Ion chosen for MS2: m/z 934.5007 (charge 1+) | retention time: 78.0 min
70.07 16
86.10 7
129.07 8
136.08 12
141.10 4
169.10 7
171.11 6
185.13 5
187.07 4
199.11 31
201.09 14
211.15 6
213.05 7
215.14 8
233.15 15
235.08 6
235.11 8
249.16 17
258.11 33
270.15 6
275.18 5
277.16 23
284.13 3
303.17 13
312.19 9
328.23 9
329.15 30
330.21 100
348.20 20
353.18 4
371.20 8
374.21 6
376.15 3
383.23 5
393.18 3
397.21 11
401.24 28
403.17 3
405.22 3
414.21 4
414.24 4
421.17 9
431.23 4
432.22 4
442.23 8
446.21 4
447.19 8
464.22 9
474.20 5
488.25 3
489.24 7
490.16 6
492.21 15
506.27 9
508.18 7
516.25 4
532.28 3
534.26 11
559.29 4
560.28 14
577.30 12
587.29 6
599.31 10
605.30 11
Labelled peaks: y2+ +TL (233.15), y3+ +P (330.21), y4+ +A (401.24), b2+ +YL (277.16), b3+ +A (348.20), b4+ +G (405.22), b5+ +E (534.26), b6+ +A (605.30), y2-H2O+ (215.14), y3-H2O+ (312.19), y4-H2O+ (383.23), b5-H2O+ (516.25), a2+ (249.16), a5+ (506.27), a6+ (577.30), int AG (129.07), int AP-CO (141.10), int AP (169.10), int PT-CO (171.11), int LA (185.13), int GE (187.07), int PT (199.11), int EA (201.09), int AGE (258.11), int APT (270.15), int AGEA (329.15), int LAGE (371.20), imm P (70.07), imm L/I (86.10), imm Y (136.08)
Putative peptide: YLAGEAPTL
Match confidence: 99%
Calculated monoisotopic mass: 933.4807 Da | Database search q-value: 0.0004

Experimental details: Organism of origin: Homo sapiens. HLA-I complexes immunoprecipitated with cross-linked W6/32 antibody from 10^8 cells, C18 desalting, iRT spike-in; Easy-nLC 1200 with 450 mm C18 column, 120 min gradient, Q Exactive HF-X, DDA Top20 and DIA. Sample details: strain: HAP1; material: cultured cells; extract: HLA class I immunopeptides (W6/32 immunoprecipitation). Was there a digestion step? No, the peptides were measured without protease treatment. These are HCD spectra.